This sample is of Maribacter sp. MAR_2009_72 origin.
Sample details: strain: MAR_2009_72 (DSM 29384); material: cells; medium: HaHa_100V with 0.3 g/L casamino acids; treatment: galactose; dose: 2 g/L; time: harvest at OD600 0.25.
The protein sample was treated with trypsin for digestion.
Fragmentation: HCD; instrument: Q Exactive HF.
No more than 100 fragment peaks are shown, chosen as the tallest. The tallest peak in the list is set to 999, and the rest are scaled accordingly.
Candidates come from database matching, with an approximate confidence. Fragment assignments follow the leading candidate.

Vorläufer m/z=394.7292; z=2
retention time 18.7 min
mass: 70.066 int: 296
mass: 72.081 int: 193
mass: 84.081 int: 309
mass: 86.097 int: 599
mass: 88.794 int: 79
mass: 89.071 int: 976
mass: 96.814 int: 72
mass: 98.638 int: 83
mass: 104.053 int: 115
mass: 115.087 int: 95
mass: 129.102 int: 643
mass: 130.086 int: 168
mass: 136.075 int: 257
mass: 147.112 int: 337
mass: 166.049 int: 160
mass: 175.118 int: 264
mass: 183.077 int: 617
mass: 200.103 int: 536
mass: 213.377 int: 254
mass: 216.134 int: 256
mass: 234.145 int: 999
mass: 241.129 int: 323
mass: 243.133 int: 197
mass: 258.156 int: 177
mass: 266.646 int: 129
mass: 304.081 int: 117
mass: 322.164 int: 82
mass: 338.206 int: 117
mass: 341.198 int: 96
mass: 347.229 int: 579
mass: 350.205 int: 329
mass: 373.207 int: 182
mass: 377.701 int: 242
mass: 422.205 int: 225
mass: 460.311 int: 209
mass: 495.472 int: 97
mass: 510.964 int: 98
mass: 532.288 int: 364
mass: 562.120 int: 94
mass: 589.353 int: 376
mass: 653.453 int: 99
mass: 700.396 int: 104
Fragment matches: immonium K-NH3 = 84.081, immonium L/I = 86.097, y1-H2O+ = 129.102, y1-NH3+ = 130.086, y1+ = 147.112, b2-NH3+ = 183.077, b2+ = 200.103, y2-H2O+ = 216.134, y2+ = 234.145, internal EI = 243.133, y3+ = 347.229, y6-H2O++ = 350.205, y4+ = 460.311, y5+ = 589.353
Likeliest peptide: AQEILSK - 99%
Modifications: none
Monoisotopic mass: 787.4440 Da
Precursor mass error: -0.2 ppm
Backbone bonds with an ion: 5 of 6
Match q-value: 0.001
Residues the ladder does not order: A1-Q2